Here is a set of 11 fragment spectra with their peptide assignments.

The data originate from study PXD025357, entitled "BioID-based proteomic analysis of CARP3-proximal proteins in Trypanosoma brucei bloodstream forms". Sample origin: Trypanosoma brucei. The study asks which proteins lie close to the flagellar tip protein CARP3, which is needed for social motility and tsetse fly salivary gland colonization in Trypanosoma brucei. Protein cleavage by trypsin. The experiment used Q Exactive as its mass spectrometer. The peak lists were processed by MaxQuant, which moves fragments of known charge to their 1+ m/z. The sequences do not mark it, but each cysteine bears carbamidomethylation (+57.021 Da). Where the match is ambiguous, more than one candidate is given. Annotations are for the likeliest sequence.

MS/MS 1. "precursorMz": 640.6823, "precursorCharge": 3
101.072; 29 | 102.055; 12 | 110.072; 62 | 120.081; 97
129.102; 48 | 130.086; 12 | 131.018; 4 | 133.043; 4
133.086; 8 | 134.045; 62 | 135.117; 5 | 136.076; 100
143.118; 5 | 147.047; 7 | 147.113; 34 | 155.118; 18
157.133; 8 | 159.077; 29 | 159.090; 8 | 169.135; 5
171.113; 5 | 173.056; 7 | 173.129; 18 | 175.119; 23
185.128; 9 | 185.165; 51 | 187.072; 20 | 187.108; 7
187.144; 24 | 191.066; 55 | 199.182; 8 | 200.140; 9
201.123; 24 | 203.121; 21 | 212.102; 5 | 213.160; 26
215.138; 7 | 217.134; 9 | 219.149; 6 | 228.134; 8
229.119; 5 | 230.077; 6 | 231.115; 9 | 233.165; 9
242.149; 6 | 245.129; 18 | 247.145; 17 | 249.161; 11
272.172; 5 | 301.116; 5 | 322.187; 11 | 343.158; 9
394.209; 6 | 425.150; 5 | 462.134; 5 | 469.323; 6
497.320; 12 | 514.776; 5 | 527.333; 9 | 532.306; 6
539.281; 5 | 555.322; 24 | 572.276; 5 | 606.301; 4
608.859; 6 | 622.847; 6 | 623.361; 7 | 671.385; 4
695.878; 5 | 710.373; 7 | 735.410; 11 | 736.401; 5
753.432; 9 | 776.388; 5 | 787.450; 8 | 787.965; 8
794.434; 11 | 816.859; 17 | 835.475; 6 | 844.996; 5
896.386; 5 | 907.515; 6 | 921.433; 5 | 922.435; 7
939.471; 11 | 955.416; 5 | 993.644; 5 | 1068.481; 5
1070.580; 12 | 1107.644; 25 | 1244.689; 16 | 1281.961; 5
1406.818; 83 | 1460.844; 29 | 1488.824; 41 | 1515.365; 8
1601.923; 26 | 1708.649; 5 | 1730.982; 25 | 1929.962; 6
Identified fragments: 134.045 -> y1 +D | 191.066 -> y2 +G | 555.322 -> b5 | 753.432 -> b7 +PT | 1107.644 -> b10 +ILQ | 1244.689 -> b11 +H | 622.847 -> b11(2+) | 671.385 -> b12(2+) +P | 1488.824 -> b13 +F | 1601.923 -> b14 +L | 173.056 -> y2-18 | 301.116 -> y3-18 | 735.410 -> b7-18 | 736.401 -> b7-17 | 527.333 -> a5 | 101.072 -> Q immonium | 110.072 -> H immonium | 120.081 -> F immonium
Possible sequences:
1) SRPTIPTILQHPFLQGD - 99%
Bond coverage: 9 of 16; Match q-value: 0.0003; Organism: Trypanosoma brucei; Precursor neutral mass: 1919.025 Da

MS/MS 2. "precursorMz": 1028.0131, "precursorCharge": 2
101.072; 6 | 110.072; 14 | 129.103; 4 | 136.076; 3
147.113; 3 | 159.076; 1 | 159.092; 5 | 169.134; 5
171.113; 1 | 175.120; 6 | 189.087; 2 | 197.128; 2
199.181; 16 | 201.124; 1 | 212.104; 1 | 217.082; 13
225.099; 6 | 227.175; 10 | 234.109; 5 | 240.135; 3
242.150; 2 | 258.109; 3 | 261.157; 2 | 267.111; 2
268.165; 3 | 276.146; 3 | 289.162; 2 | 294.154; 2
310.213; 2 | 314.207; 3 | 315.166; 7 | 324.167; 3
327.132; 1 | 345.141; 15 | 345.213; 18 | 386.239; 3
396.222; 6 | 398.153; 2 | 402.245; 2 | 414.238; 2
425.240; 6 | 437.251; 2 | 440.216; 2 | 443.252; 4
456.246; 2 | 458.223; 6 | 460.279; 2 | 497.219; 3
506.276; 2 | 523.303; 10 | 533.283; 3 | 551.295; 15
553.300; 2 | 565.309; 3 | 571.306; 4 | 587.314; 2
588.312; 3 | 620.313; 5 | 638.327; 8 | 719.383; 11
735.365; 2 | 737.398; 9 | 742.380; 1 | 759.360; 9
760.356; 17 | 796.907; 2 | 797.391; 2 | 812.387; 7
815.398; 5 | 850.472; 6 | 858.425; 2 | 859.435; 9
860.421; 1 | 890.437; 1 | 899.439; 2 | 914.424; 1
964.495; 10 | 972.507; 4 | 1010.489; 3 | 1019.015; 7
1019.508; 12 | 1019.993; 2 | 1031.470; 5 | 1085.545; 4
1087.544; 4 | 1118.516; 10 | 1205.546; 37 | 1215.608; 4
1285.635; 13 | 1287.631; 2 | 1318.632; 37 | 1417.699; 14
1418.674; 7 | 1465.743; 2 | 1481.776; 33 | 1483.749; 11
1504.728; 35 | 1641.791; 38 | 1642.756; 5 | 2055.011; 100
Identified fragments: 175.120 -> y1 +R | 289.162 -> y2 +N | 402.245 -> y3 +I | 565.309 -> y4 +Y | 815.398 -> y6 +SY | 1031.470 -> y8 +SE | 1118.516 -> y9 +S | 1205.546 -> y10 +S | 1318.632 -> y11 +I | 1417.699 -> y12 +V | 1504.728 -> y13 +S | 1641.791 -> y14 +H | 899.439 -> y16(2+) +GV | 315.166 -> b4 | 414.238 -> b5 +V | 551.295 -> b6 +H | 638.327 -> b7 +S | 737.398 -> b8 +V | 850.472 -> b9 +I | 797.391 -> y6-18 | 812.387 -> y14-18(2+) | 890.437 -> y16-18(2+) | 240.135 -> b3-18 | 396.222 -> b5-18 | 533.283 -> b6-18 | 620.313 -> b7-18 | 719.383 -> b8-18 | 386.239 -> a5 | 523.303 -> a6 | 1019.015 -> prec-18(2+) | 1019.508 -> prec-17(2+) | 2055.011 -> prec | 171.113 -> int IG | 189.087 -> int SE-28 | 201.124 -> int SI | 217.082 -> int SE | 225.099 -> int HS | 294.154 -> int GVH | 324.167 -> int VHS | 327.132 -> int YY | 437.251 -> int HSVI | 440.216 -> int YYI | 110.072 -> H immonium | 136.076 -> Y immonium
Possible sequences:
1) GSIGVHSVISSSESYYINR - 99%
Bond coverage: 14 of 18; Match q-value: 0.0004; Precursor neutral mass: 2054.012 Da

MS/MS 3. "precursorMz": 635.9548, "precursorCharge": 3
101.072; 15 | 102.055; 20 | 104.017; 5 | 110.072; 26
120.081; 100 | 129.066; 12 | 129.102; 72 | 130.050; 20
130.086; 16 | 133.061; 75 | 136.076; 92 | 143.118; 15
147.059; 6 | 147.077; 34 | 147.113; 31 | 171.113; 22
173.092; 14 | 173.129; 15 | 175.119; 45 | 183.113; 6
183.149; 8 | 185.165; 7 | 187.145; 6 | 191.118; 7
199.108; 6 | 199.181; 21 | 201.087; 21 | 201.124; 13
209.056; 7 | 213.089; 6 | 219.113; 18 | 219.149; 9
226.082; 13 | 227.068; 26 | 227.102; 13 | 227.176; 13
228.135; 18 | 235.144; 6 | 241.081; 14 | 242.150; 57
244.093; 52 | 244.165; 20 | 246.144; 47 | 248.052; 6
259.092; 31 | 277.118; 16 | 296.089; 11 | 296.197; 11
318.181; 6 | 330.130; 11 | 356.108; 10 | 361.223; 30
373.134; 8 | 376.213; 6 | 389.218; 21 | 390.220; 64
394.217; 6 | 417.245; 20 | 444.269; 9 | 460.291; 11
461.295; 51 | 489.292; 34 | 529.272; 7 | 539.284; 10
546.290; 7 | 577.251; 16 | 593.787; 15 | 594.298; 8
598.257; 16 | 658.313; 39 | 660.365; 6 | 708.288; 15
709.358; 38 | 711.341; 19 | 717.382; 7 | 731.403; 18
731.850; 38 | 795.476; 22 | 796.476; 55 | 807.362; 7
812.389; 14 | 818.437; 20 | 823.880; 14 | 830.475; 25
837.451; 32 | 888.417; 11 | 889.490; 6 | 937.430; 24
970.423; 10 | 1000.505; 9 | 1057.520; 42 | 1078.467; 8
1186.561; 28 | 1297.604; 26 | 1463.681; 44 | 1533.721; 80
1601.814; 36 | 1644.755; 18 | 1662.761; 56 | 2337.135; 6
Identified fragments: 175.119 -> y1 +R | 417.245 -> y3 +LE | 546.290 -> y4 +E | 709.358 -> y5 +Y | 837.451 -> y6 +K | 1000.505 -> y7 +Y | 1057.520 -> y8 +G | 529.272 -> y8(2+) | 1186.561 -> y9 +E | 593.787 -> y9(2+) | 658.313 -> y10(2+) +E | 731.850 -> y11(2+) +F | 1533.721 -> y12 +A | 1662.761 -> y13 +E | 244.093 -> b2 +DQ | 373.134 -> b3 +E | 1297.604 -> y10-18 | 1644.755 -> y13-18 | 226.082 -> b2-18 | 227.068 -> b2-17 | 356.108 -> b3-17 | 101.072 -> Q immonium | 102.055 -> E immonium | 120.081 -> F immonium | 136.076 -> Y immonium
Possible sequences:
1) DQEAFEEGYKYELER - 99%
Bond coverage: 12 of 14; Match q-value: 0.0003; Organism: Trypanosoma brucei; Precursor neutral mass: 1904.843 Da

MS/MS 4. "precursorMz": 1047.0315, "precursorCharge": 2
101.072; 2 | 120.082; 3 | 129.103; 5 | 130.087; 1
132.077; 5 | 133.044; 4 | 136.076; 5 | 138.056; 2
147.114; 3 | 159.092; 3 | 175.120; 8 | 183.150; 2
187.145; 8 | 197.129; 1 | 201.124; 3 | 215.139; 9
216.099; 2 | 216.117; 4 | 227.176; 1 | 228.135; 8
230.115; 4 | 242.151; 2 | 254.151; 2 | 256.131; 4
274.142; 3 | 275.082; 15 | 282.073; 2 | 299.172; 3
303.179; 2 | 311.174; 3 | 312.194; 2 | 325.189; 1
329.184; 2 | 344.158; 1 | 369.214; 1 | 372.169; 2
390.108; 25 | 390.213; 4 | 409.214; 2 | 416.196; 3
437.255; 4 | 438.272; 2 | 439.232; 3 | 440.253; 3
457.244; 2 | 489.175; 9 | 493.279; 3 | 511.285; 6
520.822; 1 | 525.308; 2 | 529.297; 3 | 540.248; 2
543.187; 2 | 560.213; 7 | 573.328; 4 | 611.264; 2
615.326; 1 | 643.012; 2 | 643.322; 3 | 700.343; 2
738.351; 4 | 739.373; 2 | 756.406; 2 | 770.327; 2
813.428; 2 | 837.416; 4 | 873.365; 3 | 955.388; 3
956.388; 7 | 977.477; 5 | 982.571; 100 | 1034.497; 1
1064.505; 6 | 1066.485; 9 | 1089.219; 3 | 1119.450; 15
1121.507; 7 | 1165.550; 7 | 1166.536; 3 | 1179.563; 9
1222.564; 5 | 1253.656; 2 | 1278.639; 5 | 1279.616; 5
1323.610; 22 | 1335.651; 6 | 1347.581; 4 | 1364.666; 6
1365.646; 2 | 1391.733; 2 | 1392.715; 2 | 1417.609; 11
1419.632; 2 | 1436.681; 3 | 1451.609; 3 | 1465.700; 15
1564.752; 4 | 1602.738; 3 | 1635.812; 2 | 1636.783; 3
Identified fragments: 175.120 -> y1 +R | 437.255 -> y3 +YV | 738.351 -> y6 +GED | 837.416 -> y7 +V | 1066.485 -> y9 +ND | 1179.563 -> y10 +I | 1364.666 -> y12 +GQ | 1465.700 -> y13 +T | 1564.752 -> y14 +V | 1635.812 -> y15 +A | 274.142 -> b3 +TAT | 529.297 -> b6 +LAA | 256.131 -> b3-18 | 369.214 -> b4-18 | 440.253 -> b5-18 | 511.285 -> b6-18 | 101.072 -> Q immonium | 136.076 -> Y immonium
Possible sequences:
1) TATLAAVTGQINDVGEDYVR - 99%
Bond coverage: 11 of 19; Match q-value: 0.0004; Organism: Trypanosoma brucei; Precursor neutral mass: 2092.048 Da

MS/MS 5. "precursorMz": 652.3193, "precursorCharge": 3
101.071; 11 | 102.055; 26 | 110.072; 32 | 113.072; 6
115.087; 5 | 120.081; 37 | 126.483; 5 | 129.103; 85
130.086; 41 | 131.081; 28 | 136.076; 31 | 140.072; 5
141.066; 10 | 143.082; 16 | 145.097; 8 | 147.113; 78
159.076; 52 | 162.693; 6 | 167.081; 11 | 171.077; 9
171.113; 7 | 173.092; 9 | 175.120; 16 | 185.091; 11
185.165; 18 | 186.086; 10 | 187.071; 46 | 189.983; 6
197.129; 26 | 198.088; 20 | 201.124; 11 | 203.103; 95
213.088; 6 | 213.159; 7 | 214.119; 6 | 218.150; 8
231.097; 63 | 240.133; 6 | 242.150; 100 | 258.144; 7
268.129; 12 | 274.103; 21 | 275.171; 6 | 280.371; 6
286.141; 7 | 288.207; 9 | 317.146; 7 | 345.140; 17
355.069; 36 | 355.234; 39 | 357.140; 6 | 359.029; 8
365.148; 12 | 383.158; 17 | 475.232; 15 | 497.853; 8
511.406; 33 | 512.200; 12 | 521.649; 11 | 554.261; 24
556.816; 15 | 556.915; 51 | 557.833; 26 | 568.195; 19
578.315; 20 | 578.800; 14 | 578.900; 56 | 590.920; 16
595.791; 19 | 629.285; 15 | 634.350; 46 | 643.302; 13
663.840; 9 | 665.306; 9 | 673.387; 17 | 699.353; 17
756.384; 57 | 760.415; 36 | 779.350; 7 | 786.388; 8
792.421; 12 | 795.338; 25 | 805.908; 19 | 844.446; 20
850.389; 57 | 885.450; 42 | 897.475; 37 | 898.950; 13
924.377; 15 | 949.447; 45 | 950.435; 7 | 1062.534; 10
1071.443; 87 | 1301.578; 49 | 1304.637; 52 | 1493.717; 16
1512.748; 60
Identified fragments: 147.113 -> y1 +K | 218.150 -> y2 +A | 673.387 -> y7 | 760.415 -> y8 +S | 897.475 -> y9 +H | 663.840 -> y13(2+) | 699.353 -> y14(2+) +A | 756.384 -> y15(2+) +N | 805.908 -> y16(2+) +V | 898.950 -> y18(2+) +GE | 159.076 -> b2 +AS | 345.140 -> b4 +GE | 629.285 -> b7 +VNA | 129.103 -> y1-18 | 130.086 -> y1-17 | 201.124 -> y2-17 | 1493.717 -> y15-18 | 141.066 -> b2-18 | 198.088 -> b3-18 | 131.081 -> a2 | 317.146 -> a4 | 240.133 -> int ASV-18 | 258.144 -> int ASV | 268.129 -> int GEV-18 | 274.103 -> int SGE | 286.141 -> int GEV | 102.055 -> E immonium | 110.072 -> H immonium
Possible sequences:
1) ASGEVNAESNVHSPASVTAK - 99%
Bond coverage: 10 of 19; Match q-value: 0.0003; Organism: Trypanosoma brucei; Precursor neutral mass: 1953.936 Da

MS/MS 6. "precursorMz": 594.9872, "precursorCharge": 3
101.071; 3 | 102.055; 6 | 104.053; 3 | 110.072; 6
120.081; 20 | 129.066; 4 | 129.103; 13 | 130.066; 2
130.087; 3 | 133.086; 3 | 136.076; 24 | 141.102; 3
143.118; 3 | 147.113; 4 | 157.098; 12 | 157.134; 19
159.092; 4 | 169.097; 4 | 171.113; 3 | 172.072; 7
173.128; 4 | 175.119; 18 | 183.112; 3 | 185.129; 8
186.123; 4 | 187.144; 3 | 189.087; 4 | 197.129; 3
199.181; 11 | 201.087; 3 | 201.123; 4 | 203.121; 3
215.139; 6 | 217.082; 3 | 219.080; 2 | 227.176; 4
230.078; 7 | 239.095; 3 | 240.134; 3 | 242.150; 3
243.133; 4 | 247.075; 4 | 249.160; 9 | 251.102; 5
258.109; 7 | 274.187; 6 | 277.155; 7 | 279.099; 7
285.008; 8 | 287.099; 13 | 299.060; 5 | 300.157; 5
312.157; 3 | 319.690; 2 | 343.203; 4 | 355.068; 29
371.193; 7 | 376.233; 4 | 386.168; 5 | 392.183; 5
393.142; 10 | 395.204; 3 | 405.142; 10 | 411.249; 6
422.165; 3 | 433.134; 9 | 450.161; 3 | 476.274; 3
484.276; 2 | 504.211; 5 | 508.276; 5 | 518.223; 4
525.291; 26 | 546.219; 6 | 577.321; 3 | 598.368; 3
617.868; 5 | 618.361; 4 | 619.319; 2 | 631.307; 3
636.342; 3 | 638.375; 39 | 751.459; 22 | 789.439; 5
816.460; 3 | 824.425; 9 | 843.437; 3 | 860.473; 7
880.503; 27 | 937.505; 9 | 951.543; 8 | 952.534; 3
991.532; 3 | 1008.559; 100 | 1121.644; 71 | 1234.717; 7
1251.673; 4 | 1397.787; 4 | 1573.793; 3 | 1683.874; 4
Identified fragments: 175.119 -> y1 +R | 274.187 -> y2 +V | 411.249 -> y3 +H | 525.291 -> y4 +N | 638.375 -> y5 +I | 319.690 -> y5(2+) | 751.459 -> y6 +I | 376.233 -> y6(2+) | 880.503 -> y7 +E | 951.543 -> y8 +A | 476.274 -> y8(2+) | 1008.559 -> y9 +G | 1121.644 -> y10 +L | 617.868 -> y11(2+) +L | 1397.787 -> y12 +Y | 1683.874 -> y15 +GND | 157.098 -> b2 +VG | 386.168 -> b4 +ND | 991.532 -> y9-17 | 129.103 -> a2 | 101.071 -> int GA-28 | 129.066 -> int GA | 143.118 -> int LG-28 | 171.113 -> int LG | 172.072 -> int GN | 199.181 -> int LL-28 | 201.087 -> int AE | 215.139 -> int EI-28 | 227.176 -> int LL | 230.078 -> int ND | 242.150 -> int LGA | 243.133 -> int EI | 249.160 -> int YL-28 | 251.102 -> int DY-28 | 258.109 -> int GAE | 277.155 -> int YL | 279.099 -> int DY | 287.099 -> int GND | 371.193 -> int LGAE | 392.183 -> int DYL | 393.142 -> int NDY | 450.161 -> int GNDY | 102.055 -> E immonium | 110.072 -> H immonium | 136.076 -> Y immonium
Possible sequences:
1) VGNDYLLGAEIINHVR - 99%
Bond coverage: 14 of 15; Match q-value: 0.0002; Organism: Trypanosoma brucei; Precursor neutral mass: 1781.940 Da

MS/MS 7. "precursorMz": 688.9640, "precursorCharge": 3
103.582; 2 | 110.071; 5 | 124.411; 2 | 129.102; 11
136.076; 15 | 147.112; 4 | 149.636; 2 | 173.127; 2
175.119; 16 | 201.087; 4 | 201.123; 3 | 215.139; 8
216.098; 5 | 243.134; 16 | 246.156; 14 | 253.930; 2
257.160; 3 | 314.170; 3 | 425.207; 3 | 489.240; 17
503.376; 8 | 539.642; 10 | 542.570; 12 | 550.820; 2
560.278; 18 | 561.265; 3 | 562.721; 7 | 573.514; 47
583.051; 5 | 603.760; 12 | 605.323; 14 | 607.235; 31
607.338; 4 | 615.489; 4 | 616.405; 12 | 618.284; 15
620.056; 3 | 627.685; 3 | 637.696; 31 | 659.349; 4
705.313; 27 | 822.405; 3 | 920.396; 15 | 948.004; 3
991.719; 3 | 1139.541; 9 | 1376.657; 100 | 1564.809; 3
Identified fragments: 175.119 -> y1 +R | 246.156 -> y2 +A | 489.240 -> y5 +GGE | 618.284 -> y6 +E | 705.313 -> y7 +S | 920.396 -> y9 +SQ | 243.134 -> b2 +LE | 314.170 -> b3 +A | 215.139 -> a2
Possible sequences:
1) LEAAEQMDEQSQSEGGEAR - 90%
Bond coverage: 8 of 18; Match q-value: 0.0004; Organism: Trypanosoma brucei; Precursor neutral mass: 2063.870 Da

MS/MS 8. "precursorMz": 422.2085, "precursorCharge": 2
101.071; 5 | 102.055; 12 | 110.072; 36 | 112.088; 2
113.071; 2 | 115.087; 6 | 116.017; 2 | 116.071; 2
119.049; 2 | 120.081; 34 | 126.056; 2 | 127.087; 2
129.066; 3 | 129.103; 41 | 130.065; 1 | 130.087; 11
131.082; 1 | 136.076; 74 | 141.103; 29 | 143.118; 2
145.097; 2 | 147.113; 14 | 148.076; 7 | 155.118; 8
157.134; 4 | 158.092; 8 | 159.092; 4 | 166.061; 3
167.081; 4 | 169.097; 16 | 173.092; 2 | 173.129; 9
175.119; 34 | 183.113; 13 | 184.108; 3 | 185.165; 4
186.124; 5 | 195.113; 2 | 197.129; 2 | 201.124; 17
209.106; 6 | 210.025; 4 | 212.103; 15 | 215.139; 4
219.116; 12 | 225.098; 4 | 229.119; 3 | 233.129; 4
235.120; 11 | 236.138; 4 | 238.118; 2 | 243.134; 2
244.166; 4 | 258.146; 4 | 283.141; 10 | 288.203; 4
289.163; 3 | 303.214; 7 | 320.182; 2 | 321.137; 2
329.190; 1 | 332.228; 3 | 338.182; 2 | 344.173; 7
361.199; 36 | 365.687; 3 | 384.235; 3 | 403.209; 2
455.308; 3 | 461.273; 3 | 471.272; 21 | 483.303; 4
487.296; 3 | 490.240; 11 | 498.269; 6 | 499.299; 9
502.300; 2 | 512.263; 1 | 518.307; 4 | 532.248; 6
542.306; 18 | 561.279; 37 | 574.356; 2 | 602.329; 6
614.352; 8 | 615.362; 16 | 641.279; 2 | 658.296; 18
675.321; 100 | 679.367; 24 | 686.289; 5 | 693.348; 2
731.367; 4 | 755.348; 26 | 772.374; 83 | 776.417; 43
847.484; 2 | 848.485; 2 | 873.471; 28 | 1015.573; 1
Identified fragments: 175.119 -> y1 +R | 361.199 -> y2 +W | 490.240 -> y3 +E | 561.279 -> y4 +A | 675.321 -> y5 +N | 772.374 -> y6 +P | 169.097 -> b2 +AP | 283.141 -> b3 +N | 158.092 -> y1-17 | 344.173 -> y2-17 | 658.296 -> y5-17 | 755.348 -> y6-17 | 141.103 -> a2 | 102.055 -> E immonium | 112.088 -> R-17 immonium | 159.092 -> W immonium
Possible sequences:
1) APNAEWR - 99%
Bond coverage: 6 of 6; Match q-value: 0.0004; Organism: Trypanosoma brucei; Precursor neutral mass: 842.402 Da

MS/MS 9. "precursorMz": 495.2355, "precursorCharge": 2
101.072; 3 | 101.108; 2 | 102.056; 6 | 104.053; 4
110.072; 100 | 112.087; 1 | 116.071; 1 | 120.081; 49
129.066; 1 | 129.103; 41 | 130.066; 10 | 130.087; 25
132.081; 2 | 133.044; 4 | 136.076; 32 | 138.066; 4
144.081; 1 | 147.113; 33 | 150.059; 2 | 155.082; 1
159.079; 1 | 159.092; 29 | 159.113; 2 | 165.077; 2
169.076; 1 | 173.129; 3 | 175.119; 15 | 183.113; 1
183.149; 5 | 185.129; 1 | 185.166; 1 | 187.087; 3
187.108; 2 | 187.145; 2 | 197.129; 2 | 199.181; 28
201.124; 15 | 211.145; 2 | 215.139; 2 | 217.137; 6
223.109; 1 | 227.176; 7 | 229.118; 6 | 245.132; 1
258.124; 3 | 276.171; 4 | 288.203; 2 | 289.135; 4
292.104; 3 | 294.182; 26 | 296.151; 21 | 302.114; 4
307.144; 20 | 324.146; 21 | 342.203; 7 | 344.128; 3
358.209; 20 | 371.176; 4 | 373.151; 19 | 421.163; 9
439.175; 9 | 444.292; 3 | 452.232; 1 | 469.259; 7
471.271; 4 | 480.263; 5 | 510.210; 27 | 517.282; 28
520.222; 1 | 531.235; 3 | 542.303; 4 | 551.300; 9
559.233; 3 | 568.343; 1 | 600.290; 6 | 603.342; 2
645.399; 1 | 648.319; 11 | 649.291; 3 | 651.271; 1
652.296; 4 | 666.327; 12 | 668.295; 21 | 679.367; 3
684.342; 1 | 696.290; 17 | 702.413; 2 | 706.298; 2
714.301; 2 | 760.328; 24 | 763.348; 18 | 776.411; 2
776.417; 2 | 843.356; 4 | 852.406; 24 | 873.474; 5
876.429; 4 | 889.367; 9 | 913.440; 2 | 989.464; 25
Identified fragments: 147.113 -> y1 +K | 294.182 -> y2 +F | 480.263 -> y3 +W | 551.300 -> y4 +A | 666.327 -> y5 +D | 852.406 -> y6 +W | 324.146 -> b2 +HW | 439.175 -> b3 +D | 510.210 -> b4 +A | 696.290 -> b5 +W | 843.356 -> b6 +F | 129.103 -> y1-18 | 130.087 -> y1-17 | 276.171 -> y2-18 | 648.319 -> y5-18 | 421.163 -> b3-18 | 296.151 -> a2 | 668.295 -> a5 | 989.464 -> prec | 258.124 -> int AW | 302.114 -> int WD | 373.151 -> int WDA | 520.222 -> int DAWF | 559.233 -> int WDAW | 101.108 -> K immonium | 110.072 -> H immonium | 120.081 -> F immonium | 159.092 -> W immonium
Possible sequences:
1) HWDAWFK - 99%
Bond coverage: 6 of 6; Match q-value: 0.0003; Organism: Trypanosoma brucei; Precursor neutral mass: 988.456 Da

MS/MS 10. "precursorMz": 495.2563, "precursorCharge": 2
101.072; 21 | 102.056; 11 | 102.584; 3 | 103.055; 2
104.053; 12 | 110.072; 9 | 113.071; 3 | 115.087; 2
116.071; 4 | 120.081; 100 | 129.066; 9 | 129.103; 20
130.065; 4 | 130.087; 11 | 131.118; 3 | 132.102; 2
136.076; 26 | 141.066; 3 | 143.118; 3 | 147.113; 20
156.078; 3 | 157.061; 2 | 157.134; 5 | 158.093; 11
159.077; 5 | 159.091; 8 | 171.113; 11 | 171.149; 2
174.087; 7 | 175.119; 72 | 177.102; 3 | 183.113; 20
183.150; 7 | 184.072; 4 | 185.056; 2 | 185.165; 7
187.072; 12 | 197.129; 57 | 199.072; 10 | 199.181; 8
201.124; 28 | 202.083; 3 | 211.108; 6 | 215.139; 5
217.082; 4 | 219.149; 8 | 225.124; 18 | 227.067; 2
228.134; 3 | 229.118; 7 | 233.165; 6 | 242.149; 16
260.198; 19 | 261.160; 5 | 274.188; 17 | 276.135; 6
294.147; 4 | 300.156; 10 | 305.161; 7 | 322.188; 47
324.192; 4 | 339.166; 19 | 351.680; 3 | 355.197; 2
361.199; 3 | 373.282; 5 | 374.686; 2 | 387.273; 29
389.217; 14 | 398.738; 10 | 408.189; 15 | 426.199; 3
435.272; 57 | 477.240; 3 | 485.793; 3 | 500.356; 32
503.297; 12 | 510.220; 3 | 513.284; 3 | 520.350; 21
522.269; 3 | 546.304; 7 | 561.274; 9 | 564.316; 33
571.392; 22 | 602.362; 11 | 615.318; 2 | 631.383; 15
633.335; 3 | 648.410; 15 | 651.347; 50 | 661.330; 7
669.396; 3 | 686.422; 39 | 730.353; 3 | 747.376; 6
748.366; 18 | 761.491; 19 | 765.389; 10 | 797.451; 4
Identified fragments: 175.119 -> y1 +R | 322.188 -> y2 +F | 435.272 -> y3 +L | 564.316 -> y4 +E | 651.347 -> y5 +S | 765.389 -> y6 +N | 225.124 -> b2 +[-17.0265]-QL | 339.166 -> b3 +N | 426.199 -> b4 +S | 158.093 -> y1-17 | 305.161 -> y2-17 | 546.304 -> y4-18 | 633.335 -> y5-18 | 747.376 -> y6-18 | 748.366 -> y6-17 | 374.686 -> y6-17(2+) | 408.189 -> b4-18 | 197.129 -> a2 | 174.087 -> int NS-28 | 184.072 -> int NS-18 | 199.072 -> int SE-18 | 202.083 -> int NS | 217.082 -> int SE | 228.134 -> int LN | 233.165 -> int LF-28 | 261.160 -> int LF | 101.072 -> Q immonium | 102.056 -> E immonium | 120.081 -> F immonium
Possible sequences:
1) [-17.0265]-QLNSELFR - 99%
Bond coverage: 6 of 7; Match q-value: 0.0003; Organism: Trypanosoma brucei; Precursor neutral mass: 988.498 Da

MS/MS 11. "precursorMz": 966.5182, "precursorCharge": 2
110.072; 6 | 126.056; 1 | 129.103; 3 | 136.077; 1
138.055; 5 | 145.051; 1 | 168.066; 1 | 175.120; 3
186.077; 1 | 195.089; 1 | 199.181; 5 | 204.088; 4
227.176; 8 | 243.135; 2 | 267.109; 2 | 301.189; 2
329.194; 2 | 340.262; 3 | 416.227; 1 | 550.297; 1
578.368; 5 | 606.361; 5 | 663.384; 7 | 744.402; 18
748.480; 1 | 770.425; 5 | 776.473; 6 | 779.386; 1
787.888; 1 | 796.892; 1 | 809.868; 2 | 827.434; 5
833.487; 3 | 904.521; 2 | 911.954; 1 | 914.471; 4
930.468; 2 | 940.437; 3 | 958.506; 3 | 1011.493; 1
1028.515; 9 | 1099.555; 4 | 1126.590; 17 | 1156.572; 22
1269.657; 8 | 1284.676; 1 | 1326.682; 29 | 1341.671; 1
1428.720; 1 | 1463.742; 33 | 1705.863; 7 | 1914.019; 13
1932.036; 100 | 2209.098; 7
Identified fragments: 175.120 -> y1 +R | 329.194 -> y3 +GP | 416.227 -> y4 +S | 770.425 -> y8 | 827.434 -> y9 +G | 914.471 -> y10 +S | 1028.515 -> y11 +N | 1099.555 -> y12 +A | 1156.572 -> y13 +G | 1269.657 -> y14 +L | 1326.682 -> y15 +G | 1463.742 -> y16 +H | 796.892 -> y17(2+) +E | 1705.863 -> y18 +L | 227.176 -> b2 +LL | 340.262 -> b3 +L | 606.361 -> b5 +EH | 663.384 -> b6 +G | 776.473 -> b7 +L | 833.487 -> b8 +G | 904.521 -> b9 +A | 1011.493 -> y11-17 | 787.888 -> y17-18(2+) | 199.181 -> a2 | 578.368 -> a5 | 1932.036 -> prec | 195.089 -> int HG | 243.135 -> int LE | 267.109 -> int EH | 110.072 -> H immonium
Possible sequences:
1) LLLEHGLGANSGPGSLSGPR - 99%
Bond coverage: 14 of 19; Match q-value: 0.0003; Organism: Trypanosoma brucei; Precursor neutral mass: 1931.022 Da